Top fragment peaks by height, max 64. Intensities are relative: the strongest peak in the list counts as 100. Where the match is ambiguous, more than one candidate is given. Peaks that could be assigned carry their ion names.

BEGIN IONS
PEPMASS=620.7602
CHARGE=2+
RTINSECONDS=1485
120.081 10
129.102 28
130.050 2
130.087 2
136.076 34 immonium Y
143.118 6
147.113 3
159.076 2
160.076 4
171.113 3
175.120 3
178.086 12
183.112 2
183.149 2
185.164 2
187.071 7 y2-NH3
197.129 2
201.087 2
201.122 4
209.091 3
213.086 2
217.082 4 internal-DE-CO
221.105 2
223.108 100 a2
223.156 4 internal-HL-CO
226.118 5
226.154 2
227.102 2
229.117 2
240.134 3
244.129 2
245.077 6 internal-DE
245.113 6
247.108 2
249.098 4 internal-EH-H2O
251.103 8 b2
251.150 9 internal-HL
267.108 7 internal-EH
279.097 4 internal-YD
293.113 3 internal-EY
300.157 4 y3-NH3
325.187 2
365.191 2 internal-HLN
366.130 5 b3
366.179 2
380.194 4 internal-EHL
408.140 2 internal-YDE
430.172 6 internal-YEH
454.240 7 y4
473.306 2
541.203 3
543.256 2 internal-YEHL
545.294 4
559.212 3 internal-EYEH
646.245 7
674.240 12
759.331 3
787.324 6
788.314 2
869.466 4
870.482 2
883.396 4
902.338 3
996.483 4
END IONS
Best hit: SYDEYEHLNA - long shot

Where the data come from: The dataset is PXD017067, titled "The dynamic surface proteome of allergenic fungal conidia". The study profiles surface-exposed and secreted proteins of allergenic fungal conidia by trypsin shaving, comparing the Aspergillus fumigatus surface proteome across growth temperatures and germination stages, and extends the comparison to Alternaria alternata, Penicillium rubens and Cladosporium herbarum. The sample: organism: Alternaria alternata; material: resting conidia. The protease here was trypsin. Tandem mass spectra were obtained on Q Exactive.